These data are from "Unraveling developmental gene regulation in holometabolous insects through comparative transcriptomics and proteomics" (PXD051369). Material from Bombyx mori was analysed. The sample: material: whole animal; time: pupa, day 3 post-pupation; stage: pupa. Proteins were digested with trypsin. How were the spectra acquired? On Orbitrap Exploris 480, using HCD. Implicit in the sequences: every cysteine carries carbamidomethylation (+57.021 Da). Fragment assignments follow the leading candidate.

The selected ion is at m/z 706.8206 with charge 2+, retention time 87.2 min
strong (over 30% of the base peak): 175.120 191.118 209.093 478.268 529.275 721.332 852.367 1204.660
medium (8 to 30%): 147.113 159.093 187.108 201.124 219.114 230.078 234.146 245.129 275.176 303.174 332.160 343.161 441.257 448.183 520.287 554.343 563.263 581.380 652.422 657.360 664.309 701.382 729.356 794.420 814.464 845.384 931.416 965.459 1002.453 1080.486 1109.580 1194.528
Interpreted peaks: 175.120: y1, 563.263: y4, 664.309: y5, 721.332: y6, 852.367: y7, 965.459: y8, 1080.486: y9, 1194.528: y10, 219.114: b2, 448.183: b4, 191.118: a2, 343.161: internal NDL
Plausible peptides:
1) AFNDLMGTICDR: 0.99
PTMs: only the fixed ones | Theoretical neutral mass: 1411.6224 Da | Error: +3.0 ppm | Bonds covered: 8 of 11 | From protein: Uncharacterized protein (A0A8R2AN74) | Residues: 182-193 | Organism: Bombyx mori | Neutral mass: 1411.627 Da
Further peaks fit a co-eluting peptide: MPIVIPSNYTASDAEPEQR, charge 3, m/z 706.68; its peaks: 441.257: b4, 529.275: y4, 729.356: y6, 931.416: y8, 1002.453: y9